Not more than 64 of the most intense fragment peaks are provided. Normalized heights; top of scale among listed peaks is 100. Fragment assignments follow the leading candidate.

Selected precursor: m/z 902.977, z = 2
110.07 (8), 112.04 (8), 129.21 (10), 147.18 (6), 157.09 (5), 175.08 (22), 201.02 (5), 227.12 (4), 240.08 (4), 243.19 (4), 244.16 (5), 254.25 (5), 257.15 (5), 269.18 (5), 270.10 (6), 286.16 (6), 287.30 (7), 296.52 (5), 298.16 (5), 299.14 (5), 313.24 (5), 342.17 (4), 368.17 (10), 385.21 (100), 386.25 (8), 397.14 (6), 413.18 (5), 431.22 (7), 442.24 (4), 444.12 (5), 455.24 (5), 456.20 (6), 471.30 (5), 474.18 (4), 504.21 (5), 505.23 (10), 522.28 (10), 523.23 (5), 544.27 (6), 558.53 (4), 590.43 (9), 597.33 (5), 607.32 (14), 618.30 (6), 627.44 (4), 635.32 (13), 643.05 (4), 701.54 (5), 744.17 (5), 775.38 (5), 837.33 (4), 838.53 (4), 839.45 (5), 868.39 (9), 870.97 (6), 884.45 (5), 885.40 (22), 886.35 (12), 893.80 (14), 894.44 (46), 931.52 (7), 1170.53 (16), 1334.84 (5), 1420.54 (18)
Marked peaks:
| m/z | ion |
|---|---|
| 175.08 | y1 |
| 431.22 | y3 |
| 1170.53 | y11 |
| 1420.54 | y13 |
| 270.10 | b2 |
| 385.21 | b3 |
| 522.28 | b4 |
| 635.32 | b5 |
| 931.52 | b8 |
| 157.09 | y1-H2O |
| 286.16 | y2-NH3 |
| 413.18 | y3-H2O |
| 368.17 | b3-NH3 |
| 504.21 | b4-H2O |
| 505.23 | b4-NH3 |
| 618.30 | b5-NH3 |
| 129.21 | a1 |
| 607.32 | a5 |
| 775.38 | a7 |
| 894.44 | parent-H2O^2 |
| 110.07 | H immonium |
| 386.25 | b3 isotope |
| 523.23 | b4 isotope |
Call: RLDHLPAQLSGGEQQR
How sure: confident
Other contenders: n/a
Mods: none; Chemical formula: C75H125N27O25; Calculated monoisotopic mass: 1803.9340 Da; Share of listed intensity explained: 58%; Backbone bonds with an ion: 7 of 15; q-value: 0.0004; Precursor neutral mass: 1803.939 Da

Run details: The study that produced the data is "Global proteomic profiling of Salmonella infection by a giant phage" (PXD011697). Species sampled: Salmonella phage SPN3US. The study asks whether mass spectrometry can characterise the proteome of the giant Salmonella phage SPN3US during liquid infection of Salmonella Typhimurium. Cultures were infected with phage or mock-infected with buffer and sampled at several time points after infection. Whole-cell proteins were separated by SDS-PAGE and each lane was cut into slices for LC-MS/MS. The sample: material: cells; medium: M9CA medium with glucose. enzyme=trypsin. Spectra were acquired on Orbitrap Fusion Lumos. Fragment m/z values are accurate only to about 0.5.